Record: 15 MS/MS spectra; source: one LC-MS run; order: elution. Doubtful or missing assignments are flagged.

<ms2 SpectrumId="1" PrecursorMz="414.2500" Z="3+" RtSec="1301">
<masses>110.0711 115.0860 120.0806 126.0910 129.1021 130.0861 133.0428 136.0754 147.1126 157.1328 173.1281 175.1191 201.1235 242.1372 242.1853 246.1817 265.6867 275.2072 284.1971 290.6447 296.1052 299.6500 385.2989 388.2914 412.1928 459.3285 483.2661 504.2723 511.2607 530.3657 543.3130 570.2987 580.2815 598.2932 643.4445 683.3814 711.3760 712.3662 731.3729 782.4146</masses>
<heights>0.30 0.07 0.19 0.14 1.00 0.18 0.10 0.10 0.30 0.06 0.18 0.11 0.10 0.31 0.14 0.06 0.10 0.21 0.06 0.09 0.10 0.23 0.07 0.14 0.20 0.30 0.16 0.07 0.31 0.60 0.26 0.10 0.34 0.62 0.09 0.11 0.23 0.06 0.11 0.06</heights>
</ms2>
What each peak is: y1 (147.1126), y2 (275.2072), y3 (388.2914), y4 (459.3285), y5 (530.3657), y5(2+) (265.6867), y6 (643.4445), b6 (598.2932), b6(2+) (299.6500), b7 (711.3760), b8 (782.4146), y1-H2O (129.1021), y1-NH3 (130.0861), b4-H2O (412.1928), b5-H2O (511.2607), b6-H2O (580.2815), b6-H2O(2+) (290.6447), a6 (570.2987), a7 (683.3814), internal LK (242.1853)
Peptide call: ERSGVS(-h2o)LAALKK
Confidence: 35%
Alternative assignments: ERS(-h2o)GVSLAALKK (prob. 30%); E(-h2o)RSGVSLAALKK (prob. 25%)

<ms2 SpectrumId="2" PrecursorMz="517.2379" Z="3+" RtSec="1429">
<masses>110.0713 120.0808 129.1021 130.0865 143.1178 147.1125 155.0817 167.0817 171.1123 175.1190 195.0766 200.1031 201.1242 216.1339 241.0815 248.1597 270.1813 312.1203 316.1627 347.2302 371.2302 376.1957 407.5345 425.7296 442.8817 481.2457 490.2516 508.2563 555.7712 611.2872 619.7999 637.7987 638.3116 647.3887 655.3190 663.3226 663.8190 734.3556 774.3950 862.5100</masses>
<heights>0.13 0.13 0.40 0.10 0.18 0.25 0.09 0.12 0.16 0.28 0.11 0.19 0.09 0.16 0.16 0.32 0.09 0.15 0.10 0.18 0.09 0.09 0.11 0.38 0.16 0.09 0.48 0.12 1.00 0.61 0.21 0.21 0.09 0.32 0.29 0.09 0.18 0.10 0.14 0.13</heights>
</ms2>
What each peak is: y1 (175.1190), y5(2+) (376.1957), y6(2+) (425.7296), y7(2+) (490.2516), y8(2+) (555.7712), y9(2+) (619.7999), y10(2+) (655.3190), b2 (241.0815), b3 (312.1203), y5-NH3 (734.3556), y7-H2O(2+) (481.2457), y9-NH3(2+) (611.2872), internal AQ (200.1031)
Peptide call: EE(-h2o)AQMEVEQYRR
Confidence: 45%
Alternative assignments: E(-h2o)EAQMEVEQYRR (prob. 45%)

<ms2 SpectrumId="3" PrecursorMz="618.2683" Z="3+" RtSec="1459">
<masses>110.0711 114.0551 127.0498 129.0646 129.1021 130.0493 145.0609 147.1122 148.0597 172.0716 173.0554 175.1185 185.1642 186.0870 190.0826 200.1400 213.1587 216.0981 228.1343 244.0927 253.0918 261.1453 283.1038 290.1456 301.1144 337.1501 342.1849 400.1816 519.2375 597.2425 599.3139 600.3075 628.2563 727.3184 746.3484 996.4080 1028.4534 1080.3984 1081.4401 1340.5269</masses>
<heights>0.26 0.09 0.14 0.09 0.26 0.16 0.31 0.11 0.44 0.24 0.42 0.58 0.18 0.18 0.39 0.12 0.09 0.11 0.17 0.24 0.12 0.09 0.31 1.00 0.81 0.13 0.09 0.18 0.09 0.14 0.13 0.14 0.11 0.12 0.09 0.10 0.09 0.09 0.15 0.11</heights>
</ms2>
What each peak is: y1 (148.0597), y2 (261.1453), y5 (628.2563), y8 (996.4080), y11 (1340.5269), y12(2+) (727.3184), b2 (173.0554), b3 (301.1144), b4 (400.1816), y1-H2O (130.0493), b3-H2O (283.1038), a2 (145.0609), imm(H) (110.0711)
Peptide call: DGQVINETSQH(ox)HDDLE
Confidence: 65%
Alternative assignments: n/a

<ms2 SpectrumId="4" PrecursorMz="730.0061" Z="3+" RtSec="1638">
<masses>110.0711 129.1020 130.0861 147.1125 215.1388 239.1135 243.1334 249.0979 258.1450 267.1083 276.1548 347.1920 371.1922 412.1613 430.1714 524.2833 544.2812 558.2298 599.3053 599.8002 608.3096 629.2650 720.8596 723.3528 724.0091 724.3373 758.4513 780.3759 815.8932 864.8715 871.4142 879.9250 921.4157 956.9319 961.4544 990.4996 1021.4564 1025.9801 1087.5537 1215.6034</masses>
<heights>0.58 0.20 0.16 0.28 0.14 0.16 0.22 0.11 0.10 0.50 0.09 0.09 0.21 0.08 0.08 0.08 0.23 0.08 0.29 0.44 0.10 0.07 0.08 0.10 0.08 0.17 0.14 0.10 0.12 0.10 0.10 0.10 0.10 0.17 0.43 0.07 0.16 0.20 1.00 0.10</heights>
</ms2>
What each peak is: y1 (147.1125), y2 (276.1548), y3 (347.1920), y9(2+) (524.2833), y13(2+) (723.3528), y14(2+) (780.3759), y15(2+) (815.8932), y16(2+) (879.9250), y17(2+) (961.4544), y18(2+) (1025.9801), b2 (267.1083), b3 (430.1714), b4 (558.2298), b5 (629.2650), b15(2+) (864.8715), b16(2+) (921.4157), b17(2+) (956.9319), b18(2+) (1021.4564), y1-H2O (129.1020), y1-NH3 (130.0861), y2-H2O (258.1450), y16-NH3(2+) (871.4142), b2-H2O (249.0979), b3-H2O (412.1613), a2 (239.1135), p-H2O(3+) (724.0091), p-NH3(3+) (724.3373), imm(H) (110.0711)
Peptide call: HEYQANGPEDLNRTCIAEK
Confidence: 99%
Alternative assignments: n/a

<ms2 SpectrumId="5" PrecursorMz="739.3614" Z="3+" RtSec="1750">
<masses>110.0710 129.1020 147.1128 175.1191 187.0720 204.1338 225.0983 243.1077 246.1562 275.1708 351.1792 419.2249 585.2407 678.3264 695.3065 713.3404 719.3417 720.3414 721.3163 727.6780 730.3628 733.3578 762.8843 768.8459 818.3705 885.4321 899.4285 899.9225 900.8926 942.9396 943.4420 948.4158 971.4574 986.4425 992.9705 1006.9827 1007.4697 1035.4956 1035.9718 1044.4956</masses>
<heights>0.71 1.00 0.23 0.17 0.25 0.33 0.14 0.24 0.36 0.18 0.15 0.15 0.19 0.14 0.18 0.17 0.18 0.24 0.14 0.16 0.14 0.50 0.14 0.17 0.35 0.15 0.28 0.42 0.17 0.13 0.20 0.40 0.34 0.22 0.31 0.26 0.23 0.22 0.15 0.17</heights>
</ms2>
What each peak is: y1 (147.1128), y2 (204.1338), y3 (275.1708), y5 (419.2249), y20(2+) (1044.4956), b12(2+) (713.3404), b13(2+) (762.8843), b16(2+) (899.4285), b17(2+) (942.9396), b18(2+) (971.4574), b19(2+) (1006.9827), b20(2+) (1035.4956), y1-H2O (129.1020), b5-NH3 (585.2407), p-H2O(3+) (733.3578), b16(2+) iso1 (899.9225), b17(2+) iso1 (943.4420)
Peptide call: QMARDERN(-nh3)QSIIVSGESGAGK
Confidence: 20%
Alternative assignments: QMARDERNQ(-nh3)SIIVSGESGAGK (prob. 10%); Q(-nh3)MARDERNQSIIVSGESGAGK (prob. 5%)

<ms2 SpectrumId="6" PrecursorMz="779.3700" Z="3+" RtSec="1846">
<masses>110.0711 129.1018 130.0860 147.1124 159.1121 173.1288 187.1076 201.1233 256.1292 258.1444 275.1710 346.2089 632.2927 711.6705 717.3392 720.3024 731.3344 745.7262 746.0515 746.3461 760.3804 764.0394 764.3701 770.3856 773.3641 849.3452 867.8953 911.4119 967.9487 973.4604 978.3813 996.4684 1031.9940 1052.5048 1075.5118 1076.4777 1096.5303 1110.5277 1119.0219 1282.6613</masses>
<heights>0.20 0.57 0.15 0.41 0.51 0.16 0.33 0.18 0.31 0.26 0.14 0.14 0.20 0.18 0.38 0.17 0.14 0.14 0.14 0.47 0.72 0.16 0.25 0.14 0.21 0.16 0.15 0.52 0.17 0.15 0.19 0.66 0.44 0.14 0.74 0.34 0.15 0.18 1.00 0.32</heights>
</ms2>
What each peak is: y1 (147.1124), y6 (720.3024), y7 (849.3452), y8 (978.3813), y14(2+) (867.8953), y15(2+) (911.4119), y16(2+) (967.9487), y17(2+) (996.4684), y18(2+) (1031.9940), y19(2+) (1075.5118), y19(3+) (717.3392), y20(2+) (1119.0219), y20(3+) (746.3461), b2 (187.1076), y1-H2O (129.1018), y1-NH3 (130.0860), b3-H2O (256.1292), a2 (159.1121), p-H2O(3+) (773.3641), internal LS-CO (173.1288), internal LS (201.1233), internal KE (258.1444)
Peptide call: VSSAGLSLKKEEEEEEEEAS(fo)K
Confidence: 80%
Alternative assignments: n/a

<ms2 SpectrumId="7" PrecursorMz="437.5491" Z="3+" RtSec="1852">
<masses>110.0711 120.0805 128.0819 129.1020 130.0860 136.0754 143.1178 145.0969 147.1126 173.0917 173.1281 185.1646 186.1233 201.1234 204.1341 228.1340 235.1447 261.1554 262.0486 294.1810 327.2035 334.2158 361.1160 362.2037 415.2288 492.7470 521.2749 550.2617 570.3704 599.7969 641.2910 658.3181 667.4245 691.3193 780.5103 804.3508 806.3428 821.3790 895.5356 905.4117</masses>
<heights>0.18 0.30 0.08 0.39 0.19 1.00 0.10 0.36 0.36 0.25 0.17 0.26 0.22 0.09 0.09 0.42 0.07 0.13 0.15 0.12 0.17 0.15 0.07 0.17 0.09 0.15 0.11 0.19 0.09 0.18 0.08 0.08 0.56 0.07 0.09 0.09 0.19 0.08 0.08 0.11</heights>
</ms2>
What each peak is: y1 (147.1126), y2 (204.1341), y3 (261.1554), y4 (362.2037), y7 (658.3181), y8 (821.3790), b2 (228.1340), b3 (327.2035), y1-H2O (129.1020), y1-NH3 (130.0860), y2-H2O (186.1233), y4-NH3(2+) (173.0917), y5-H2O (415.2288), y7-NH3 (641.2910), y8-NH3 (804.3508), imm(Y) (136.0754)
Peptide call: INVYYNE(-h2o)ATGGK
Confidence: 70%
Alternative assignments: INVYYNEAT(-h2o)GGK (prob. 15%)

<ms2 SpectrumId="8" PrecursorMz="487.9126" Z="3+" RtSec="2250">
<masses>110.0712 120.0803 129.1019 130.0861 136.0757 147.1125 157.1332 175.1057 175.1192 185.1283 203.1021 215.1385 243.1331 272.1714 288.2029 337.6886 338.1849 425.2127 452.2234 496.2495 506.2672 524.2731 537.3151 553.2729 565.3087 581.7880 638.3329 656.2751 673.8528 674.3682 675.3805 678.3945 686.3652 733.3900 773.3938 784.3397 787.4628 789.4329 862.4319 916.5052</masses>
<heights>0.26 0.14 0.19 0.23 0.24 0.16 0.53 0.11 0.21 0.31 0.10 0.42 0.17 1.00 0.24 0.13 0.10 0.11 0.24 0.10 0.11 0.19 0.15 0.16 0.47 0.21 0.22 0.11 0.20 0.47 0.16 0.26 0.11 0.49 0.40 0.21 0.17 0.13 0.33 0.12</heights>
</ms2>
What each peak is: y1 (175.1192), y2 (338.1849), y3 (452.2234), y4 (565.3087), y5 (678.3945), b4 (425.2127), b5 (496.2495), b6 (553.2729), b7 (656.2751), b8 (784.3397), y6-NH3 (789.4329), imm(H) (110.0712), imm(Y) (136.0757)
Peptide call: HSSLAGCQIINYR
Confidence: 99%
Alternative assignments: n/a

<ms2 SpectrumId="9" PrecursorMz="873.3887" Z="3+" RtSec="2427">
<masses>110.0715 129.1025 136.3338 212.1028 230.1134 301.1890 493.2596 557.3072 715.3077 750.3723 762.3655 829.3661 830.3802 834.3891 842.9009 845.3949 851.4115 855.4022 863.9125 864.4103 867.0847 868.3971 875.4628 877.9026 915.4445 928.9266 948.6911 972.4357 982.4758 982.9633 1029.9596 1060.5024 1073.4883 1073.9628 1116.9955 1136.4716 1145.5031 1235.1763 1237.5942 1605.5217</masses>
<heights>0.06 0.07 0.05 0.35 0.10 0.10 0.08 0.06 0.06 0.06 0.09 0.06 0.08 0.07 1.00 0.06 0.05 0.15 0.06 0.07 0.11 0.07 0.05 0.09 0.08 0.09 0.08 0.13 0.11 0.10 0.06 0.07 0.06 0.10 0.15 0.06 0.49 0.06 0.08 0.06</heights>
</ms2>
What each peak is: y8(2+) (493.2596), y15(2+) (842.9009), y17(2+) (928.9266), y18(2+) (972.4357), y19(2+) (1029.9596), y20(2+) (1073.4883), y21(2+) (1116.9955), y22(2+) (1145.5031), b3 (230.1134), y15-NH3(2+) (834.3891), b3-H2O (212.1028)
Peptide call: ASAVGSSDSGDPGCLEAEPGELERER
Confidence: 90%
Alternative assignments: n/a

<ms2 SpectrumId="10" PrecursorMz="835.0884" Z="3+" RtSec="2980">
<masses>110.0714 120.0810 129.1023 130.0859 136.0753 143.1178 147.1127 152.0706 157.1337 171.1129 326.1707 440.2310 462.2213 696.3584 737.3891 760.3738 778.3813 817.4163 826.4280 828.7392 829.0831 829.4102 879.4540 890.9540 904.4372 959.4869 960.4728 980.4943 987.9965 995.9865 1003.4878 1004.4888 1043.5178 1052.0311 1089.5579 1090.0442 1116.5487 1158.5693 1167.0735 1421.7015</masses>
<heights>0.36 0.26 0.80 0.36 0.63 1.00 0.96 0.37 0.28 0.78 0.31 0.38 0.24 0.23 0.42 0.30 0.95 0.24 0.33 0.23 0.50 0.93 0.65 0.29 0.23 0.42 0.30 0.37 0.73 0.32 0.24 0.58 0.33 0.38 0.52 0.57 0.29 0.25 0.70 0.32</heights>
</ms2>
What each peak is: no ion series assigned
Peptide call: no reliable match

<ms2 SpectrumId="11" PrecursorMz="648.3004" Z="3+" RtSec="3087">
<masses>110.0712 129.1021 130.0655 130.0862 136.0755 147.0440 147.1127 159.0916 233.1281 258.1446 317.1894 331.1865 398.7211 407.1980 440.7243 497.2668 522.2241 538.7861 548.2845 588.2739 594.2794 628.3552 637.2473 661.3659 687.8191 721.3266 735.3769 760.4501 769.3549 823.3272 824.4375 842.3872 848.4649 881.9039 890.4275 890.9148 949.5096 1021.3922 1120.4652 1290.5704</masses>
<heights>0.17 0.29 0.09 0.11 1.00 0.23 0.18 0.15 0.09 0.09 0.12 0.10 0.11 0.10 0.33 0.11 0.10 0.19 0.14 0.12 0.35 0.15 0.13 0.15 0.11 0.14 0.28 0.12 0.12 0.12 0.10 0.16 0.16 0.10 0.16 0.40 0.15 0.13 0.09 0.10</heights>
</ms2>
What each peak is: y1 (147.1127), y3 (407.1980), y4 (522.2241), y5 (637.2473), y6 (823.3272), y15(2+) (890.4275), y1-H2O (129.1021), y1-NH3 (130.0862), y2-H2O (258.1446), y2-NH3(2+) (130.0655), y8-NH3 (1021.3922), y12-NH3(2+) (721.3266), y15-NH3(2+) (881.9039), a2 (233.1281), imm(H) (110.0712), imm(Y) (136.0755), imm(W) (159.0916)
Peptide call: YPIE(-h2o)HGIITNWDDMEK
Confidence: 20%
Alternative assignments: YPIEHGIIT(-h2o)NWDDMEK (prob. 10%)

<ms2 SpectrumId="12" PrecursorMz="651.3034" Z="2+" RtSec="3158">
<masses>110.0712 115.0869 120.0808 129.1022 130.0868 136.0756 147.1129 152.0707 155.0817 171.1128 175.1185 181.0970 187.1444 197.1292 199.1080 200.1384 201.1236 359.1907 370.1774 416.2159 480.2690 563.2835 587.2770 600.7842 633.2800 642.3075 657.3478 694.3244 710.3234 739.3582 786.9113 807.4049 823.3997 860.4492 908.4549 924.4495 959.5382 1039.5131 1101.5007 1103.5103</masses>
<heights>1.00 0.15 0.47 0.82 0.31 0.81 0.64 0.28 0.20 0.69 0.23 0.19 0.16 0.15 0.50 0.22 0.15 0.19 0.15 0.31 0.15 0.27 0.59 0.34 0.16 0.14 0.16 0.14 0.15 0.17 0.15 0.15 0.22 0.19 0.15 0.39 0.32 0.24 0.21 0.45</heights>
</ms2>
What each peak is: no ion series assigned
Peptide call: no peptide assigned

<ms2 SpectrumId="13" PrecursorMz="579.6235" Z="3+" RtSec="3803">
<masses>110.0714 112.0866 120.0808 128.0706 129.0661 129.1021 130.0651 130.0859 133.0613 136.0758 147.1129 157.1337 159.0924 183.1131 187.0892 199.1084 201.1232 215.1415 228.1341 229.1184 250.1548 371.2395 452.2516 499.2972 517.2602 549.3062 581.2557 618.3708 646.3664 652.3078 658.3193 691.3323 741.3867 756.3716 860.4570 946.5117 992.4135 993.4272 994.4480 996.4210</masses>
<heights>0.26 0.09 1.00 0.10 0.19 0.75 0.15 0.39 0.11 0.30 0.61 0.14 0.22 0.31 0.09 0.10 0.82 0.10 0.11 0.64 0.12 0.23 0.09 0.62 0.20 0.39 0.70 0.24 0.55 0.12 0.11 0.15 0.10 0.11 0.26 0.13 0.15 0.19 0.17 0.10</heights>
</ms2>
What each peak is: y1 (147.1129), y6 (691.3323), y8 (992.4135), b3 (371.2395), b4 (499.2972), b4(2+) (250.1548), b5 (646.3664), b7 (860.4570), b10(2+) (652.3078), y1-H2O (129.1021), y1-NH3 (130.0859), a5 (618.3708), imm(R-NH3) (112.0866), imm(F) (120.0808), imm(W) (159.0924)
Peptide call: RTIQFVDWC(cam)PT(-h2o)GFK
Confidence: 35%
Alternative assignments: RTIQFVD(-h2o)WC(cam)PTGFK (prob. 15%)

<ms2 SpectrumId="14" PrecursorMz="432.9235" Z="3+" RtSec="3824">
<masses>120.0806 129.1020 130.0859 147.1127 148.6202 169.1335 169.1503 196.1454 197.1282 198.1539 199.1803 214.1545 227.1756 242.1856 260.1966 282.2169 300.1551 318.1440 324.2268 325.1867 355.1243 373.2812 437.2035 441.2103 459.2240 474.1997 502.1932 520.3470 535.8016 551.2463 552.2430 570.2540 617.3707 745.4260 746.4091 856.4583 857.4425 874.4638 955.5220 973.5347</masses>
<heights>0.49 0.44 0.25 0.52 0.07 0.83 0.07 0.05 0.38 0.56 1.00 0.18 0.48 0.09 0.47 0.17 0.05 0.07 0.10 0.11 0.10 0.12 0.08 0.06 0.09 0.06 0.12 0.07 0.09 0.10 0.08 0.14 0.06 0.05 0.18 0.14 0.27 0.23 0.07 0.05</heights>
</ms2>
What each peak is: y1 (147.1127), y2 (260.1966), y3 (373.2812), y4 (520.3470), y5 (617.3707), y6 (746.4091), y7 (874.4638), y8 (973.5347), y9(2+) (535.8016), b2 (227.1756), b3 (324.2268), y1-H2O (129.1020), y1-NH3 (130.0859), y2-H2O (242.1856), y7-H2O (856.4583), y7-NH3 (857.4425), y8-H2O (955.5220), a2 (199.1803), internal PV-CO (169.1335), internal PV (197.1282), internal PVQ (325.1867), internal QEN(-nh3) (355.1243), internal QEN(-nh3)F (502.1932), internal PVQEN(-nh3) (551.2463), imm(F) (120.0806)
Peptide call: LLPVQEN(-nh3)FLLK
Confidence: 50%
Alternative assignments: LLPVQ(-nh3)ENFLLK (prob. 20%)

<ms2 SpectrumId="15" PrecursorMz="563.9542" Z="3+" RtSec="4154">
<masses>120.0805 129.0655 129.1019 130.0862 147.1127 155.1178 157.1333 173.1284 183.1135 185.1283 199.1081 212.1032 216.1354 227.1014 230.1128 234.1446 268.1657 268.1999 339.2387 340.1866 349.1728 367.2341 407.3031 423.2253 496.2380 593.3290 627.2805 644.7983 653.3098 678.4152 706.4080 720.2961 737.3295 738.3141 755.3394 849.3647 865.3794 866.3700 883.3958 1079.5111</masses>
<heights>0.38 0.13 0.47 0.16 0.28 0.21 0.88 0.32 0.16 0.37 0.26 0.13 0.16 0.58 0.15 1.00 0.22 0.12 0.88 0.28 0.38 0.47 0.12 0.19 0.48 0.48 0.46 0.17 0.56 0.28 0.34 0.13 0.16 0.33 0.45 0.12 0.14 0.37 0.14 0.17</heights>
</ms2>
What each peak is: y1 (147.1127), y2 (234.1446), y3 (349.1728), y4 (496.2380), y5 (627.2805), y6 (755.3394), y7 (883.3958), y11(2+) (653.3098), b2 (185.1283), b6 (593.3290), b7 (706.4080), y1-H2O (129.1019), y1-NH3 (130.0862), y2-H2O (216.1354), y6-H2O (737.3295), y6-NH3 (738.3141), y7-H2O (865.3794), y7-NH3 (866.3700), y9-H2O (1079.5111), y11-NH3(2+) (644.7983), b3-H2O (268.1657), b4-H2O (367.2341), a2 (157.1333), a7 (678.4152), internal TQ-H2O (212.1032), internal TQ (230.1128), internal PE(-h2o)LT (423.2253), imm(F) (120.0805)
Peptide call: ALTVPE(-h2o)LTQQMFDSK
Confidence: 40%
Alternative assignments: ALTVPELT(-h2o)QQMFDSK (prob. 40%)

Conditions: The study's record names Homo sapiens and Mus musculus. The sample: strain: C57BL/6; material: cerebellum; genotype: wild type; extract: whole tissue lysate (8 M urea); method: Orbitrap Exploris 480. Peptides were generated by digestion with trypsin. Tandem mass spectra were obtained by HCD.